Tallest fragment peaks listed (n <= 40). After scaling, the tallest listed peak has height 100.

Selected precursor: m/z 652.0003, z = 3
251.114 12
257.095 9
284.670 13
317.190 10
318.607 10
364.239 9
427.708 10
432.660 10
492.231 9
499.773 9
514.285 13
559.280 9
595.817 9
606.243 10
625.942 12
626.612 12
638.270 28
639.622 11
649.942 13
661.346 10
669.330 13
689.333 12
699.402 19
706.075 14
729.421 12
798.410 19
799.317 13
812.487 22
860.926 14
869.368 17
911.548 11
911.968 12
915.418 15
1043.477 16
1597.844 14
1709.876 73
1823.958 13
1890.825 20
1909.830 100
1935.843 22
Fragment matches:
* 699.402 = y_7
* 812.487 = y_8 +I
* 911.548 = y_9 +V
* 595.817 = y_11²⁺ +QE[Cation:Na]
* 798.410 = y_14²⁺ +YIE
* 1709.876 = y_15 +N
* 911.968 = y_16²⁺ +L
Shortlist:
* MLNYIEQEVIGPDGLIK plus a sodium ion in place of a proton (+21.982 Da), site not determined, probability 40%
* none of these, probability 60%
Precursor neutral mass: 1952.979 Da

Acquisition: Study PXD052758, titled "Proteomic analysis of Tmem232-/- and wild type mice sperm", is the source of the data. Sample: Mus musculus. Sample details: material: sperm from caudal epididymis; time: 8 weeks old; multiplexed genotypes: Tmem232 knockout and wild type. The sample was digested using trypsin. Mass spectrometer: timsTOF Pro. Fragment peaks have been charge-reduced to 1+ wherever their charge could be determined.